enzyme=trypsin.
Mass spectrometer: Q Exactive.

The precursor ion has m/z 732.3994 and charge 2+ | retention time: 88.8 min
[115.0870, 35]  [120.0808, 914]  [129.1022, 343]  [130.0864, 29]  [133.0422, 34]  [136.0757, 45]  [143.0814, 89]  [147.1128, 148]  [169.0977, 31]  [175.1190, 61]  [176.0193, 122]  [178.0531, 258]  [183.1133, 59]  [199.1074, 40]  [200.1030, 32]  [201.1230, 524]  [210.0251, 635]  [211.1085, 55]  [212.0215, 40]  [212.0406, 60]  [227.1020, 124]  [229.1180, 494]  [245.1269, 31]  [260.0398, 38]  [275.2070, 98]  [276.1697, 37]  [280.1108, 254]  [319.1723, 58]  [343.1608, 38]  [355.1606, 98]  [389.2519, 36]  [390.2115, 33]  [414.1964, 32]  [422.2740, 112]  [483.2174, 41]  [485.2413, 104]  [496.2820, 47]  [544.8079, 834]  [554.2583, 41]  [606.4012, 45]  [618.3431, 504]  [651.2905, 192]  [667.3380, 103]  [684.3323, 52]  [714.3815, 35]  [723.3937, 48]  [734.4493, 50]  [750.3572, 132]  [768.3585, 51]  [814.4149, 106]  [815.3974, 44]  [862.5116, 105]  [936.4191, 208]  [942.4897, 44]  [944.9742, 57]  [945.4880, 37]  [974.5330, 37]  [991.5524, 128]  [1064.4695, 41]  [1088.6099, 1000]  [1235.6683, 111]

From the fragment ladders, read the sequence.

From precursor m/z 732.3994 and charge 2+, the neutral mass comes to 1462.784 Da.

y ions: C-terminus first, starting mass water plus a proton (19.018):
y1 147.1128: +128.0950 = K
y2 275.2070: +128.0942 = K
y3 422.2740: +147.0670 = F
y5 606.4012: +184.1272 = a gap that may be A + L/I (this step gives no order)
y6 734.4493: +128.0481 = Q
y7 862.5116: +128.0623 = Q
y8 991.5524: +129.0408 = E
y9 1088.6099: +97.0575 = P
y10 1235.6683: +147.0584 = F
From the final y ion to the full peptide (MH+): 228.12 = a gap that may be D + L/I, or E + V (this step gives no order)

Putting the steps together: {228.12}FPEQQ{184.1272}FKK. This is not a full sequence.

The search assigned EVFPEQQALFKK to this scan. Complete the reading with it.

EV weighs 228.111, for the gap of 228.12.
AL weighs 184.121, for the gap of 184.1272.
Calculated mass 1462.782 Da; observed 1462.784 Da.

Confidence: 99%
Annotation:
y1	147.1128
y2	275.2070
y3	422.2740
y5	606.4012
y6	734.4493
y7	862.5116
y8	991.5524
y8^2	496.2820
y9	1088.6099
y9^2	544.8079
y10	1235.6683
y10^2	618.3431
b2	229.1180
y1-H2O	129.1022
y1-NH3	130.0864
y8-NH3	974.5330
b2-H2O	211.1085
a2	201.1230
prec-H2O^2	723.3937
PE-CO internal	199.1074
QA internal	200.1030
PE internal	227.1020
FP internal	245.1269
FK internal	276.1697
PEQ internal	355.1606
LFK internal	389.2519
PEQQ internal	483.2174
PEQQA internal	554.2583
PEQQAL internal	667.3380
F immonium	120.0808
Likely co-fragmented peptide: AAAEAAAGAIAFNQGEVC[Carbamidomethyl]TAGSR, charge 3, m/z 731.68; its peaks: b2 143.0814, y1 175.1190, y3 319.1723, b4 343.1608, y4 390.2115, b5 414.1964, y6 651.2905, b9 684.3323, y7 750.3572, y9 936.4191